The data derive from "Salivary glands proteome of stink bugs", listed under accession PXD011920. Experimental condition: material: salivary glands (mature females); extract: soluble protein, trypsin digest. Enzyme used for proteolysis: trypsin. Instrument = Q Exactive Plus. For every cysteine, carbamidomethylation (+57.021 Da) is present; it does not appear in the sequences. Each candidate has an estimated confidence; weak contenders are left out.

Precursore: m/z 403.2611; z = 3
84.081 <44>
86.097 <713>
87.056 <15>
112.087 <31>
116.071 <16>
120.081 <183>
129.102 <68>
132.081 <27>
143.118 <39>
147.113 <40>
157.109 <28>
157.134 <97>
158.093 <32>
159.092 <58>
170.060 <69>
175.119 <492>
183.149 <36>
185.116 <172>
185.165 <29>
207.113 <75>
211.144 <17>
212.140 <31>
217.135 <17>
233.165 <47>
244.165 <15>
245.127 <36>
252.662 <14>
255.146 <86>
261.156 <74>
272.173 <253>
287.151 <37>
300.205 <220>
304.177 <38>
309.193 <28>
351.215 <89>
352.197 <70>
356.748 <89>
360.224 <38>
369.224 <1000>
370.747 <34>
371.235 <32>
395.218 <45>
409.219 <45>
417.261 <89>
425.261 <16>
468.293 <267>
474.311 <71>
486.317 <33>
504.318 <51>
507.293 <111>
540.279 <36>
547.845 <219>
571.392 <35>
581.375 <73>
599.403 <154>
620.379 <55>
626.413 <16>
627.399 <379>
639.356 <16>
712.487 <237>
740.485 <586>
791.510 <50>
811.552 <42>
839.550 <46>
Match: LFRPILVPPR
Probability correct: 0.99
Calculated mass: 1206.7601 Da
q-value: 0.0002
Observed mass: 1206.761 Da
Matched peaks:
* 175.12 = y(1)
* 272.17 = y(2)
* 369.22 = y(3)
* 185.12 = y(3)++
* 468.29 = y(4)
* 581.38 = y(5)
* 791.51 = y(7)
* 474.31 = y(8)++
* 547.85 = y(9)++
* 417.26 = b(3)
* 627.40 = b(5)
* 740.49 = b(6)
* 370.75 = b(6)++
* 839.55 = b(7)
* 157.11 = y(1)-H2O
* 158.09 = y(1)-NH3
* 255.15 = y(2)-NH3
* 351.22 = y(3)-H2O
* 352.20 = y(3)-NH3
* 233.17 = a(2)
* 599.40 = a(5)
* 712.49 = a(6)
* 811.55 = a(7)
* 183.15 = int(PI-CO)
* 211.14 = int(PI)
* 304.18 = int(FR)
* 86.10 = imm. L/I
* 112.09 = imm. R-NH3
* 120.08 = imm. F